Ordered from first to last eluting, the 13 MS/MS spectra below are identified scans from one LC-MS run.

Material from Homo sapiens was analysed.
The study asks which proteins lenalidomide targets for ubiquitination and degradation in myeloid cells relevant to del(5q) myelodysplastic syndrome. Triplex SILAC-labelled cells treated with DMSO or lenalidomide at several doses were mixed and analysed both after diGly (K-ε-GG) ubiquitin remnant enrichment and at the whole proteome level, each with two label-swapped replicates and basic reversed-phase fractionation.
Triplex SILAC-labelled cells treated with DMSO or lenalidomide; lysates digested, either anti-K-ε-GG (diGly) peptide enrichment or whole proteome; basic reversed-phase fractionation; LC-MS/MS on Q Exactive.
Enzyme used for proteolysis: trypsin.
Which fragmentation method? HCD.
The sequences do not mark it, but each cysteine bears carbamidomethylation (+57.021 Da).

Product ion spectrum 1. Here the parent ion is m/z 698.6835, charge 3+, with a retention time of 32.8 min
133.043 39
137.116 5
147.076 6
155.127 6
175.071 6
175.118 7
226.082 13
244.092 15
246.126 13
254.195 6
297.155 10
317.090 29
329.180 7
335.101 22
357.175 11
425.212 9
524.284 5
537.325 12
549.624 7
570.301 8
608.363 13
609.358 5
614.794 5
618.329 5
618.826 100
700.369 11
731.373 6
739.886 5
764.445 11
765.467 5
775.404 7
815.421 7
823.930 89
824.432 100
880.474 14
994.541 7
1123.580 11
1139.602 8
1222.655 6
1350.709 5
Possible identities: {"SSCLPAQQVETEGVAPHKR": "99%"}
Modifications: only the fixed ones; Theoretical neutral mass: 2093.0324 Da; Precursor mass error: -1.8 ppm; Matched intensity: 67%; Protein: Little elongation complex subunit 2 (ICE2, Q659A1); Protein's organism: Homo sapiens; Order not fixed by the main ion series: T11-E12, G13-V14, P16-K18
Fragment assignments: y15 2+ M+1 824.432; y15 2+ 823.930; imm C(cam) 133.043; b3-H2O 317.090; b3 335.101; y16 2+ 880.474; y5 608.363; y4 537.325; int. QVE 357.175; y7 764.445; y10 1123.580; int. PAQ 297.155; int. PAQQ 425.212; y1 175.118; y9 994.541; y15-NH3 2+ 815.421; y14 2+ 775.404; y11 1222.655; b2 175.071; y13-NH3 2+ 731.373; a2 147.076; int. PAQQV 524.284; y12 1350.709; y13 2+ 739.886

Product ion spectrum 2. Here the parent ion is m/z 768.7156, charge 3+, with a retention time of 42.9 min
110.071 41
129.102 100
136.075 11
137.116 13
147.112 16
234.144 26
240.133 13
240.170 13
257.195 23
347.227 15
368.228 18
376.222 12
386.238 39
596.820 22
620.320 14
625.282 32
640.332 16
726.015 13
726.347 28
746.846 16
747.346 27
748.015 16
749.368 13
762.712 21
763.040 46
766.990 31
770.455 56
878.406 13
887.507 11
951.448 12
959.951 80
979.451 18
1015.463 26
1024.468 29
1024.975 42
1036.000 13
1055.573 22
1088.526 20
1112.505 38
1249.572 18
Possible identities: {"KKEPSLESGVHSFEEGSELSK": "99%"}
Modifications: none; Theoretical neutral mass: 2303.1281 Da; Precursor mass error: -1.4 ppm; Matched intensity: 84%; Protein: Claspin (CLSPN, Q9HAW4); Protein's organism: Homo sapiens; Order not fixed by the main ion series: P4-E7, S8-V10, G16-E18
Fragment assignments: b2 2+ 129.102; y18 2+ 959.951; parent-NH3 3+ 763.040; y19 2+ M+1 1024.975; imm H 110.071; b3 386.238; y10 1112.505; y11 2+ 625.282; y19 2+ 1024.468; y20 3+ M+1 726.347; y14 2+ M+1 747.346; y2 234.144; y19-H2O 2+ 1015.463; b2 257.195; b10 1055.573; b11 2+ 596.820; parent-H2O 3+ 762.712; y20 2+ 1088.526; b3-H2O 368.228; b18 2+ 979.451; y11 1249.572; b12 2+ 640.332; y1 147.112; y14 2+ 746.846; y3 347.227; y6 620.320; y20 3+ 726.015; y8 878.406; y7 749.368; b2-NH3 240.170; b19 2+ 1036.000; y18-NH3 2+ 951.448

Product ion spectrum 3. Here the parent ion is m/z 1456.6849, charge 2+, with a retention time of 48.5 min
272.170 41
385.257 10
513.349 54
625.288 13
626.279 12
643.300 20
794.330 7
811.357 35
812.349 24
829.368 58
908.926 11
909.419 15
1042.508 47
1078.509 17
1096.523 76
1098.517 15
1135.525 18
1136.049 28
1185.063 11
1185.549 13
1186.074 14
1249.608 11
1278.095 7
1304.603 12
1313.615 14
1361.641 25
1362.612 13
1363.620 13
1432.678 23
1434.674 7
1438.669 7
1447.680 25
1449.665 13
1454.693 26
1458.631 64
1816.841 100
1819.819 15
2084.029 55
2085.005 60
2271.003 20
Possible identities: {"GTEAGQVGEPGIPTGEAGPSCSSASDKLPR": "90%"}
Modifications: only the fixed ones; Theoretical neutral mass: 2911.3618 Da; Precursor mass error: -2.2 ppm; Matched intensity: 62%; Protein: Protein phosphatase 1G (PPM1G, O15355); Protein's organism: Homo sapiens; Order not fixed by the main ion series: G1-Q6, G8-E9, P10-I12, P13-E16, P19-D26, P29-R30
Fragment assignments: y18 1816.841; b12 1096.523; b9 829.368; y4 513.349; y21 2+ 1042.508; y2 272.170; b9-H2O 811.357; y13 1361.641; parent-H2O 2+ 1447.680; b9-NH3 812.349; y14 1432.678; b7 643.300; y23 2+ 1135.525; b12-H2O 1078.509; y22-NH3 2+ 1098.517; b7-H2O 625.288; b7-NH3 626.279; y12 1304.603; y24 2+ 1185.063; y18 2+ 908.926; y3 385.257

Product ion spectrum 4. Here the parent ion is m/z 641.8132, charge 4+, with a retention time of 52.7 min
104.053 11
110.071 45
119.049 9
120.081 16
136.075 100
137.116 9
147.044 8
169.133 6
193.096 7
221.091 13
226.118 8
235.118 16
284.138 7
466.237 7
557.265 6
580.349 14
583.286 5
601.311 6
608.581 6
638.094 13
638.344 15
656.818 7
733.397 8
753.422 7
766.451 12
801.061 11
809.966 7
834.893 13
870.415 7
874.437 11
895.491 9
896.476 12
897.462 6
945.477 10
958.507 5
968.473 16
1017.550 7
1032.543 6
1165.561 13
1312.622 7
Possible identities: {"YGLSAHPVAPQMFGYAGKEHM[Oxidation]EK": "90%"}
Modifications: oxidation on M21; Theoretical neutral mass: 2563.1988 Da; Precursor mass error: +9.7 ppm; Matched intensity: 59%; Protein: Sterol carrier protein 2 (SCP2, P22307); Protein's organism: Homo sapiens; Order not fixed by the main ion series: L3-H6, P7-V8, P10-M12, G14-A16, G17-K23
Fragment assignments: imm Y 136.075; imm H 110.071; imm F 120.081; y17 2+ 968.473; y14 2+ 834.893; b2 221.091; y10 1165.561; b9 896.476; y22 3+ 801.061; y7 874.437; imm M 104.053; y11 2+ 656.818; a2 193.096; y11 1312.622; y15 2+ 870.415; y10 2+ 583.286

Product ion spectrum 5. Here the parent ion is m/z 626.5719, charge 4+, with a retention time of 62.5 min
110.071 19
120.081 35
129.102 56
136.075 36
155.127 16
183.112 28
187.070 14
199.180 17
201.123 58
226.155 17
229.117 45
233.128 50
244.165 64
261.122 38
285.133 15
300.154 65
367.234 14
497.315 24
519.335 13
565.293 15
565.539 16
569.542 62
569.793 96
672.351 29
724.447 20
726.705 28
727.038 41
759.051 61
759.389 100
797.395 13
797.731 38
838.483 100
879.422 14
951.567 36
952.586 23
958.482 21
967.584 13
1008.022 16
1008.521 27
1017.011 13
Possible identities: {"IDPYVFDREGLKECYVFKPK": "90%"}
Modifications: only the fixed ones; Theoretical neutral mass: 2502.2617 Da; Precursor mass error: -1.3 ppm; Matched intensity: 62%; Protein: Cytosolic phospholipase A2 (PLA2G4A, P47712); Protein's organism: Homo sapiens; Order not fixed by the main ion series: F6-K18, P19-K20
Fragment assignments: y18 3+ M+1 759.389; y18 4+ M+1 569.793; int. EGL 300.154; y2 244.165; y18 4+ 569.542; y18 3+ 759.051; a2 201.123; y1-H2O 129.102; b2 229.117; y17 3+ M+1 727.038; imm Y 136.075; imm F 120.081; y16 3+ 672.351; y17 3+ 726.705; y16 2+ M+1 1008.521; y15 2+ 958.482; y2-H2O 226.155; y16 2+ 1008.022; y19 3+ 797.395

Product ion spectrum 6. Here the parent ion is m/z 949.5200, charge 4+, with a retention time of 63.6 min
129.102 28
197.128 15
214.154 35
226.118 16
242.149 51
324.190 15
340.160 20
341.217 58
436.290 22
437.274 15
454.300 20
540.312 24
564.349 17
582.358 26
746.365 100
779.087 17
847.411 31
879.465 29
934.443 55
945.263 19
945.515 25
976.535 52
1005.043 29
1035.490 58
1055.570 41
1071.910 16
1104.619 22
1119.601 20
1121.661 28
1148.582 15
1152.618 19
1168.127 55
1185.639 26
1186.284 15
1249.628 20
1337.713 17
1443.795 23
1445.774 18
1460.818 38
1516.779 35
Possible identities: {"QLVLQPVKGSAPAGNPGATGPPLKPAVTLTSTPTQGESK": "90%"}
Modifications: none; Theoretical neutral mass: 3794.0578 Da; Precursor mass error: -1.8 ppm; Matched intensity: 89%; Protein: Chromodomain-helicase-DNA-binding protein 8 (CHD8, Q9HCK8); Protein's organism: Homo sapiens; Order not fixed by the main ion series: Q1-L2, P6-A11, P12-N15, G17-A18, P21-K24, P25-V27, P33-K39
Fragment assignments: y7 746.365; b3 341.217; y10 1035.490; y9 934.443; y24 2+ 1168.127; y19 2+ 976.535; b2 242.149; y21 2+ 1055.570; b15 1460.818; y15 1516.779; a2 214.154; y8 847.411; y20 2+ 1005.043; y1-H2O 129.102; b11 1121.661; b5 582.358; parent-NH3 4+ M+1 945.515; int. PVKGSA 540.312; b15-NH3 1443.795; b4-H2O 436.290; y12 1249.628; b4 454.300; y23 2+ 1119.601; int. PAGN 340.160; parent-NH3 4+ 945.263; y24 3+ 779.087; y28 2+ 1337.713; b5-H2O 564.349; int. QP 226.118; y34 3+ 1071.910; int. PV 197.128; y11 1148.582; b3-NH3 324.190; b4-NH3 437.274

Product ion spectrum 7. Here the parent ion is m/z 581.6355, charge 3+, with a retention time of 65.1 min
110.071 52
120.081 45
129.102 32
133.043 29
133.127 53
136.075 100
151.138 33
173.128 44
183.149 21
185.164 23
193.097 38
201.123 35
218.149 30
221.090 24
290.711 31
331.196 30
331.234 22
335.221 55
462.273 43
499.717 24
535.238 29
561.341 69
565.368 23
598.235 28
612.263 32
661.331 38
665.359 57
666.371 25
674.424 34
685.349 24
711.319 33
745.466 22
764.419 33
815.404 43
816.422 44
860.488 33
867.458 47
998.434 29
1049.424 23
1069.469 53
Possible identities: {"LSGCHGVTADALVMLAK": "99%"}
Modifications: only the fixed ones; Theoretical neutral mass: 1741.8855 Da; Precursor mass error: -0.5 ppm; Matched intensity: 44%; Protein: F-box/LRR-repeat protein 6 (FBXL6, Q8N531); Protein's organism: Homo sapiens; Order not fixed by the main ion series: G3-V7, T8-A9, A16-K17
Fragment assignments: y5 561.341; b11 1069.469; imm H 110.071; a2 173.128; y4 462.273; y16 2+ 815.404; b2 201.123; y6 674.424; b7 711.319; y8 860.488; y1-H2O 129.102; y2 218.149; b11 2+ 535.238; b10 998.434; imm C(cam) 133.043; b10 2+ 499.717; y7 745.466; y3 331.234

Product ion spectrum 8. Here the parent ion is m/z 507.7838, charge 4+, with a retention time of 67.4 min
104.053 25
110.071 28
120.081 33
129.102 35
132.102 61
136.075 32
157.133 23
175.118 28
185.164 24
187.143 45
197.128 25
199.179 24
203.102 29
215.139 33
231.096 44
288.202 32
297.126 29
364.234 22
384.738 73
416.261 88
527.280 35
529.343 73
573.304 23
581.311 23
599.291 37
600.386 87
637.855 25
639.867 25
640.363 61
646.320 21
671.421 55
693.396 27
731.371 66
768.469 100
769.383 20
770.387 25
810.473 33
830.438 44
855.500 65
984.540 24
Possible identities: {"ALKEASMVITESPAALQLR": "99%"}
Modifications: none; Theoretical neutral mass: 2027.1085 Da; Precursor mass error: -1.2 ppm; Matched intensity: 64%; Protein: Stomatin (STOM, P27105); Protein's organism: Homo sapiens; Order not fixed by the main ion series: A1-M7, I9-T10
Fragment assignments: y7 768.469; y3 416.261; y5 600.386; y4 529.343; y7 2+ 384.738; b7 731.371; y8 855.500; y12-H2O 2+ 640.363; y6 671.421; int. IT-CO 187.143; int. TE 231.096; b8 830.438; int. IT 215.139; y2 288.202; int. TE-CO 203.102; y1 175.118; imm M 104.053; int. IT-H2O 197.128; y9 984.540; a2 157.133

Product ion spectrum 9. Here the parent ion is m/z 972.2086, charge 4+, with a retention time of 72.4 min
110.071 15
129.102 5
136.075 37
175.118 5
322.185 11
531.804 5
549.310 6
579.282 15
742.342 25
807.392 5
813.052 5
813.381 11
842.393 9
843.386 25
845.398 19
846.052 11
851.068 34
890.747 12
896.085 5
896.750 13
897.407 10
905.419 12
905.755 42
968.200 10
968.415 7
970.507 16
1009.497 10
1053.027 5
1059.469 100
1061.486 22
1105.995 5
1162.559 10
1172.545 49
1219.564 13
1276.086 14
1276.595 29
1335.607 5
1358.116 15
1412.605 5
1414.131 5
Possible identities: {"VLQHAASNKLFEGENEHLSSMNNYLSETYQEFR": "90%"}
Modifications: none; Theoretical neutral mass: 3884.8064 Da; Precursor mass error: -0.3 ppm; Matched intensity: 64%; Protein: Ras GTPase-activating-like protein IQGAP2 (IQGAP2, Q13576); Protein's organism: Homo sapiens; Order not fixed by the main ion series: V1-A5, A6-L10, F11-L18, S20-N22, S26-E27, Q30-E31
Fragment assignments: y8 1059.469; y9 1172.545; imm Y 136.075; b23 3+ 851.068; b23 2+ M+1 1276.595; y6 843.386; y5 742.342; y4 579.282; imm H 110.071; b23 2+ 1276.086; b24 3+ 905.419; y2 322.185; b22 3+ M+1 813.381; b18 2+ 1009.497; b5 549.310; y10 1335.607; b19 2+ 1053.027; y1 175.118; b22 3+ 813.052; b10 2+ 531.804; y23 2+ 1412.605

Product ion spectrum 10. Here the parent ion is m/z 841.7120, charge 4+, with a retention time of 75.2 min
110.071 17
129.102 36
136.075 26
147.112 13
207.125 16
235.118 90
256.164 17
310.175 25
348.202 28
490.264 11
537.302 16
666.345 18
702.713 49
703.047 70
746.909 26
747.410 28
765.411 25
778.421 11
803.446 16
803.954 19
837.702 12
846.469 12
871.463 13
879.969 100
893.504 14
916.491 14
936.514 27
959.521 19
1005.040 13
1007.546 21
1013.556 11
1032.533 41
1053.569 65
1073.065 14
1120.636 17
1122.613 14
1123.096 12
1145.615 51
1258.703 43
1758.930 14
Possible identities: {"VGVAYKLDGEIIPHIPANQEVLNKVEVQYK": "99%"}
Modifications: none; Theoretical neutral mass: 3362.8238 Da; Precursor mass error: -1.5 ppm; Matched intensity: 91%; Protein: Adenylosuccinate synthetase isozyme 2 (ADSS2, P30520); Protein's organism: Homo sapiens; Order not fixed by the main ion series: V1-V3, A4-Y5, K6-D8, G9-E10, P16-E20, V27-Q28
Fragment assignments: y15 2+ 879.969; int. PH 235.118; y18 3+ M+1 703.047; y18 2+ 1053.569; b11 1145.615; y18 3+ 702.713; b12 1258.703; b10 1032.533; a2 129.102; int. IPH 348.202; b14 2+ M+1 747.410; y16 2+ 936.514; b14 2+ 746.909; imm Y 136.075; y2 310.175; y6 765.411; y8 1007.546; b15 2+ M+1 803.954; y5 666.345; b3 256.164; y9 1120.636; imm H 110.071; int. PH-CO 207.125; b15 2+ 803.446; y4 537.302; y15 1758.930; b20 2+ 1073.065; y7 893.504; y17 2+ 1005.040; y1 147.112; y15-NH3 2+ 871.463; b8 846.469; b5 490.264

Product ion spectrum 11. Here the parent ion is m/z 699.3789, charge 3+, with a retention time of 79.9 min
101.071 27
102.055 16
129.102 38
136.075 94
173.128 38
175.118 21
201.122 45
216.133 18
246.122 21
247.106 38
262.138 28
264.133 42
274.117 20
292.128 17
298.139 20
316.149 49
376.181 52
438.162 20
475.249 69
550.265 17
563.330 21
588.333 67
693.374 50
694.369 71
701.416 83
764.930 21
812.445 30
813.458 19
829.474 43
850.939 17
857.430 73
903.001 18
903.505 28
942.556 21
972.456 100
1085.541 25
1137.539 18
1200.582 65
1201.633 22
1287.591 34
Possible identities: {"QYYLSKIEELQLIVNDK": "99%"}
Modifications: none; Theoretical neutral mass: 2095.1201 Da; Precursor mass error: -2.5 ppm; Matched intensity: 61%; Protein: 26S proteasome regulatory subunit 8 (PSMC5, P62195); Protein's organism: Homo sapiens; Order not fixed by the main ion series: Q1-Y2, Y3-L4, S5-E9, D16-K17
Fragment assignments: imm Y 136.075; y6 701.416; y4 475.249; y5 588.333; y3 376.181; parent-H2O 3+ 693.374; int. LS 201.122; y7 829.474; a2 264.133; int. LS-CO 173.128; y1-H2O 129.102; y7-NH3 812.445; y15 2+ M+1 903.505; y2 262.138; a1 101.071; y13 2+ 764.930; y8 942.556; b2-H2O 274.117; b3-NH3 438.162; b9-NH3 1137.539; y15 2+ 903.001; int. SK 216.133; b2 292.128; b4-H2O 550.265; imm E 102.055

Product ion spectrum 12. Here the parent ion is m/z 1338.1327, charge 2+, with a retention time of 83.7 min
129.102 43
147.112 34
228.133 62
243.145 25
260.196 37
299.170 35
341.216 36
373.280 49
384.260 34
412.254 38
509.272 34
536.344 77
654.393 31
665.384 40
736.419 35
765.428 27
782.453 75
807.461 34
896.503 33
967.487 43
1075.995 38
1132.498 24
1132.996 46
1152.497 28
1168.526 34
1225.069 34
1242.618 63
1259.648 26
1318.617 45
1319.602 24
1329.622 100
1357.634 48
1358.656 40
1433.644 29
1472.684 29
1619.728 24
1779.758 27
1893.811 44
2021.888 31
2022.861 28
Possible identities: {"GGILANKQNCFDDFQCAAEYLIK": "99%"}
Modifications: only the fixed ones; Theoretical neutral mass: 2674.2520 Da; Precursor mass error: -0.4 ppm; Matched intensity: 84%; Protein: Prolyl endopeptidase (PREP, P48147); Protein's organism: Homo sapiens; Order not fixed by the main ion series: G1-I3, N6-K7, F14-Q15
Fragment assignments: parent-NH3 2+ 1329.622; y4 536.344; b8 782.453; y10 1242.618; b3 228.133; y3 373.280; y11 1357.634; y18 2+ M+1 1132.996; b12 1318.617; y15 1893.811; y1-H2O 129.102; y8 967.487; y5 665.384; b5 412.254; y2 260.196; b4 341.216; int. LAN 299.170; y6 736.419; y1 147.112; a5 384.260; y7 807.461; b6-NH3 509.272; b9 896.503; b7 654.393; y16 2021.888; y12 1472.684; b13 1433.644; b8-NH3 765.428; y14 1779.758; int. NK 243.145; y13 1619.728; y18 2+ 1132.498

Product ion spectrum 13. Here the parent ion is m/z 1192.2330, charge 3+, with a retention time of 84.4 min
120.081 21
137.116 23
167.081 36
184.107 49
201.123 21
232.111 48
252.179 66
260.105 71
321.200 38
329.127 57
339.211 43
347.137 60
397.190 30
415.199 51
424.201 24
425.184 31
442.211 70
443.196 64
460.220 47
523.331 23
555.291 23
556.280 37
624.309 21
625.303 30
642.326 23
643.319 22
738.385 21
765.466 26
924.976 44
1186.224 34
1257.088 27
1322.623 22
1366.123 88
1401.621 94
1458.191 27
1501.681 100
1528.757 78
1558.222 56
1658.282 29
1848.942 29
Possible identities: {"QMSIISLASM[Oxidation]NSDCSTPSKPTSESFDLELASPK": "85%", "other": "15%"}
Modifications: oxidation on M10; Theoretical neutral mass: 3573.6525 Da; Precursor mass error: +6.9 ppm; Matched intensity: 50%; Protein: Dedicator of cytokinesis protein 2 (DOCK2, Q92608); Protein's organism: Homo sapiens; Order not fixed by the main ion series: Q1-M2, S6-L7, A8-K33
Fragment assignments: y28 2+ 1501.681; y26 2+ 1401.621; b2 260.105; b4-H2O 442.211; b4-NH3 443.196; b3 347.137; b3-H2O 329.127; y29 2+ 1558.222; a2 232.111; b4 460.220; b5-NH3 556.280; parent-H2O 3+ 1186.224; y31 2+ 1658.282; b5-H2O 555.291; b6-H2O 642.326; int. SI 201.123; imm F 120.081